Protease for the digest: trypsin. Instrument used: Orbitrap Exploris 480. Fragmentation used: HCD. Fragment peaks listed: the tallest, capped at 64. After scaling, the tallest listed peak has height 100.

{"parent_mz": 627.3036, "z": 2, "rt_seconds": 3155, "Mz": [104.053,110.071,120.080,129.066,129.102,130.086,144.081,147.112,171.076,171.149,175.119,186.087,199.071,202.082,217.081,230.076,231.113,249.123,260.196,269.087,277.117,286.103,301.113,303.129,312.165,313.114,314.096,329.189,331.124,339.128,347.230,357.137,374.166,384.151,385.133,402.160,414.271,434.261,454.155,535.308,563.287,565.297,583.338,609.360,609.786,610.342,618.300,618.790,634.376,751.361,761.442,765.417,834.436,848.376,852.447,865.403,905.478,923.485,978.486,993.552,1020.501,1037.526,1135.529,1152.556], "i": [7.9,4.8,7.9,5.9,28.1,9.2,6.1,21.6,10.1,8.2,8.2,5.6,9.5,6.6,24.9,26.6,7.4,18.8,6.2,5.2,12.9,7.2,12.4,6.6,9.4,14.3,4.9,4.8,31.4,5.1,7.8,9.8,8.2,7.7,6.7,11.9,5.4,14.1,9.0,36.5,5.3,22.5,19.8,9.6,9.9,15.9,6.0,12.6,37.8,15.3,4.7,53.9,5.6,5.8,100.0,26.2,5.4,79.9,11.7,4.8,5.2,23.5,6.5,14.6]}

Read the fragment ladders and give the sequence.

The 2+ precursor ion, m/z 627.3036, has neutral mass 1252.593 Da.

y ladder as read from the C-terminus, with water plus a proton (19.018) as the base:
y1 147.112: +128.094 = K
y2 260.196: +113.084 = L/I
y3 347.230: +87.034 = S
y4 434.261: +87.031 = S
y5 535.308: +101.047 = T
y6 634.376: +99.068 = V
y7 765.417: +131.041 = M
y8 852.447: +87.030 = S
y9 923.485: +71.038 = A
y10 1037.526: +114.041 = N
y11 1152.556: +115.030 = a mass that would fit D
Interval from the last y ion to the full peptide (MH+): 101.04 = T

b series read N-terminus first; origin at a proton (1.007):
b2 217.081: +216.074 = a mass that would fit D + T, or E + S
b3 331.124: +114.043 = N
b4 402.160: +71.036 = A

What the steps support is T<115.030>NASMVTSSLK; they leave the rest open. I and L are not distinguished.

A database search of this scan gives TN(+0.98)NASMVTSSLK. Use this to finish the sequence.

115.030 = N(+0.98) (calculated 115.027)
Calculated mass 1252.597 Da; observed 1252.593 Da.

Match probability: 0.99
Assignments: 104.05: imm. M; 129.10: y1-H2O; 130.09: y1-NH3; 147.11: y1; 186.09: NA internal; 199.07: b2-H2O; 202.08: N(+0.98)N-CO internal; 217.08: b2; 230.08: N(+0.98)N internal; 260.20: y2; 301.11: N(+0.98)NA internal; 303.13: a3; 313.11: b3-H2O; 314.10: b3-NH3; 331.12: b3; 347.23: y3; 374.17: a4; 384.15: b4-H2O; 385.13: b4-NH3; 402.16: b4; 434.26: y4; 535.31: y5; 618.30: precursor-H2O 2+; 618.79: precursor-NH3 2+; 634.38: y6; 765.42: y7; 834.44: y8-H2O; 852.45: y8; 905.48: y9-H2O; 923.49: y9; 1020.50: y10-NH3; 1037.53: y10; 1135.53: y11-NH3; 1152.56: y11